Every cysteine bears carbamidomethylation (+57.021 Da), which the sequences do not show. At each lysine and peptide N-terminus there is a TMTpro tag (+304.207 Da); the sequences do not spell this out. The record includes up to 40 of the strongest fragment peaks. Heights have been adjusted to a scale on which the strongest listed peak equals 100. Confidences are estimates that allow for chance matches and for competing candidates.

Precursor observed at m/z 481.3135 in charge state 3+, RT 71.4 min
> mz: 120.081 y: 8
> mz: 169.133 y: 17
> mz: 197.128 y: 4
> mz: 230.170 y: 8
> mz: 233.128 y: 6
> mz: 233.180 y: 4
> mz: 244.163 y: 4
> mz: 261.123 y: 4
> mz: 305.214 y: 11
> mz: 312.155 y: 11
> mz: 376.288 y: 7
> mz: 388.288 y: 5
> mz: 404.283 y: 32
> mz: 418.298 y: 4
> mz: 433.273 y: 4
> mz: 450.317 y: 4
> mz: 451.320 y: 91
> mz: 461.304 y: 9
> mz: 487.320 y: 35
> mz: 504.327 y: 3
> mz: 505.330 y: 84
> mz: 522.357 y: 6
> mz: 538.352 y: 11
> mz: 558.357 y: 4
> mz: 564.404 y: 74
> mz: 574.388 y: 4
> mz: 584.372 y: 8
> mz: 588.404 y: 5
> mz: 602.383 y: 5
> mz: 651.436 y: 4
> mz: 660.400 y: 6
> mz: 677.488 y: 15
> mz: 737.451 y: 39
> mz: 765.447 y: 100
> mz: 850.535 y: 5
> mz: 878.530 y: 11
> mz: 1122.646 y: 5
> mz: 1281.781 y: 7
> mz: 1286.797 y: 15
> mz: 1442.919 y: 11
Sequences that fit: {"VTPYILK": "secure, 99%"}
Modifications: only the fixed ones; Formula: C57[13C]14H118N10[15N]4O16; Theoretical neutral mass: 1440.9201 Da; Precursor mass error: -1.0 ppm; Bonds covered: 6 of 6; From protein: RCG54790, isoform CRA_c (Tomm5, A6IJ86); Organism: Rattus norvegicus; Observed mass: 1440.919 Da
Ion assignments:
internal PY-28 233.128
internal PY 261.123
whole tag 305.214
a1 376.288
b1 404.283
y1 451.320
b2-18 487.320
b2 505.330
y2 564.404
a3 574.388
b3-18 584.372
b3 602.383
y3 677.488
a4 737.451
b4 765.447
a5 850.535
b5 878.530

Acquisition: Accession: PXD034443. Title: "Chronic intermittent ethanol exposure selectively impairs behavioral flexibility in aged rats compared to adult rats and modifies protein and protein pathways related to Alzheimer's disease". Sample: Rattus norvegicus. Sample details: material: hippocampus; time: young adult (8 weeks old at start); tmt mix: ethanol gavage and water gavage rats; fraction: 20. The proteins underwent trypsin digestion. Instrument used: Q Exactive HF.